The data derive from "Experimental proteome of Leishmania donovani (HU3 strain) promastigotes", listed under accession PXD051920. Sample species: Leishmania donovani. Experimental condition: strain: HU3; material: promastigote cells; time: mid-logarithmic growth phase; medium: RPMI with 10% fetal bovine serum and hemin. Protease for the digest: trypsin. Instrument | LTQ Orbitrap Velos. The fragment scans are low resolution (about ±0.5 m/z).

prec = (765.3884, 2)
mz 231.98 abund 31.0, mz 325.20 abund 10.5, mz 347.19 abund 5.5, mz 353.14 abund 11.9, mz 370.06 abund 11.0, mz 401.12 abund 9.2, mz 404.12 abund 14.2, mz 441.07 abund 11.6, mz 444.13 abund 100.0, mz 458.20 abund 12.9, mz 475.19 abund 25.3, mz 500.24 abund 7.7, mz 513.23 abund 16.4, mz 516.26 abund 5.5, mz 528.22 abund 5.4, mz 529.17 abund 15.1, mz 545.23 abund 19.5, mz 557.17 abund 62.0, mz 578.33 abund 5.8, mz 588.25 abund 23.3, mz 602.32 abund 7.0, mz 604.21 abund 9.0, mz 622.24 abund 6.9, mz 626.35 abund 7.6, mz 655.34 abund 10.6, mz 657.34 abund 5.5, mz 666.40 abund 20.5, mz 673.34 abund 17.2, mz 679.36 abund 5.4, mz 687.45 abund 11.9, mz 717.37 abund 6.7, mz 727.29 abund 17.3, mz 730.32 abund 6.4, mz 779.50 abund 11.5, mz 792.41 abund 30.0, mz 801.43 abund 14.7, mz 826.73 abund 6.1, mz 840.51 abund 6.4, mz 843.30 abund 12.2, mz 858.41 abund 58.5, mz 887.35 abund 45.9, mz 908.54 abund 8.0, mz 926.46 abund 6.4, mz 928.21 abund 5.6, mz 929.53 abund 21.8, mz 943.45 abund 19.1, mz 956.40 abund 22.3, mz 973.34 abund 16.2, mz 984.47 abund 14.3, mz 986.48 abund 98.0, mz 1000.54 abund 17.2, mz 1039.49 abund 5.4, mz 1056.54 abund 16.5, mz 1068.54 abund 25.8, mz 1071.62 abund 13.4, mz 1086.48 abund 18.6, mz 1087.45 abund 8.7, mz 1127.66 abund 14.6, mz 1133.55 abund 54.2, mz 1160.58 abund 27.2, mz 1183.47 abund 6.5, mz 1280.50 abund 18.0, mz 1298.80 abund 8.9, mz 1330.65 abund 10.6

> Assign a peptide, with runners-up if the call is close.
QAGIC(+57.02)IC(+57.02)GLLPDGR
Estimated confidence: 0.99

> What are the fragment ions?
y4 444.13, y5 557.17, y8 887.35, y2 231.98, y10 1160.58, b10-H2O 1068.54, b9-NH3 956.40, b10 1086.48, b12-H2O 1280.50, y7 727.29, y9 1000.54, b5-NH3 513.23, b9 973.34, b8-NH3 843.30, b4-NH3 353.14, b4 370.06, y12 1330.65, b10 13C 1087.45, b6-NH3 626.35, b11 1183.47, y3 347.19

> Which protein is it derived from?
Proteasome alpha 7 subunit, putative (CGC20_1425, A0A3S5H7H2), residues 73 to 86; number of other genes with the same peptide: 1.

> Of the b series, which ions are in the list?
b4, b9, b10 and b11.